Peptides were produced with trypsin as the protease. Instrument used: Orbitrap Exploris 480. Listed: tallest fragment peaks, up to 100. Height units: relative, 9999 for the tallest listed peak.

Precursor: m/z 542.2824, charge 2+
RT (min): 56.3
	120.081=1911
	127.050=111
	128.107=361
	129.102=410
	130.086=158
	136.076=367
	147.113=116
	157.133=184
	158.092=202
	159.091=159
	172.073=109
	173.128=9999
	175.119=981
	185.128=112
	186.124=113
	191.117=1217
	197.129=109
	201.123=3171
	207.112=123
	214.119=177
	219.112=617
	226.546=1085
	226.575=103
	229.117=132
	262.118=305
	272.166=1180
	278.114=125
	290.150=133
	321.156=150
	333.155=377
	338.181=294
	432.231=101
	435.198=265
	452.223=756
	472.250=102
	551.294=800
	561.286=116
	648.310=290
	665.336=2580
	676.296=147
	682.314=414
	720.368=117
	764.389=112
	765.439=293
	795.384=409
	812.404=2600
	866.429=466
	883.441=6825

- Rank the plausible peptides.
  {"SIAFNVNYR": 0.99}

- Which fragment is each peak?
  173.128: a2
883.441: y7
201.123: b2
812.404: y6
665.336: y5
120.081: imm(F)
191.117: internal-AF-CO
175.119: y1
551.294: y4
452.223: y3
219.112: internal-AF
795.384: y6-NH3
333.155: internal-AFN
136.076: imm(Y)
262.118: internal-FN
338.181: y2
648.310: y5-NH3
435.198: y3-NH3
158.092: y1-NH3
157.133: internal-IA-CO
214.119: internal-NV
321.156: y2-NH3
278.114: internal-NY
186.124: internal-NV-CO
185.128: internal-IA

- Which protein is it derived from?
  Glycoside hydrolase family 65 protein (CBS1_05475, A0AAE5XAZ7), residues 713 to 721.

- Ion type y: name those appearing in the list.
  y1, y2, y3, y4, y5, y6 and y7.

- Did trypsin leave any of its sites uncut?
  None.